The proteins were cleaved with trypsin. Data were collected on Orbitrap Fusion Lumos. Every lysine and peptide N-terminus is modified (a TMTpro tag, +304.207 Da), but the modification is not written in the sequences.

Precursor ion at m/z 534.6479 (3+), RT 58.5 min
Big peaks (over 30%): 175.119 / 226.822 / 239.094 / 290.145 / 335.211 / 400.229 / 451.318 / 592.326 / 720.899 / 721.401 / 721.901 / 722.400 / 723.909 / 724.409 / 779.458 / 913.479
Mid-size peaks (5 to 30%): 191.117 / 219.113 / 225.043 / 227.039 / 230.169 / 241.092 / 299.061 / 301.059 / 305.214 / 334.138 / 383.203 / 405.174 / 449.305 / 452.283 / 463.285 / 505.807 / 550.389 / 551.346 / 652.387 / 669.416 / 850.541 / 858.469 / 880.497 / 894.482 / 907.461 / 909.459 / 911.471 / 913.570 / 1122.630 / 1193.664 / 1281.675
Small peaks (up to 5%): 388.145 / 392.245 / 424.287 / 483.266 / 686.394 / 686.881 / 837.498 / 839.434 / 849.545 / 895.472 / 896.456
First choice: SAEILDRIPAGR
Confidence in the match: very high
Formula: C63[13C]7H121N19[15N]2O21; Mass error: -0.2 ppm; Explained intensity: 19%; Bond coverage: 6 of 11; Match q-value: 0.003; Residues whose order the peaks leave open: I4-D6, R7-I8, P9-G11
Ion assignments: 175.12 -> y1, 400.23 -> y4, 669.42 -> y6, 335.21 -> y6^2, 505.81 -> y9^2, 392.25 -> b1, 463.29 -> b2, 592.33 -> b3, 383.20 -> y4-NH3, 652.39 -> y6-NH3, 880.50 -> y8-NH3, 1122.63 -> y10-NH3, 1193.66 -> y11-NH3, 305.21 -> cleaved tag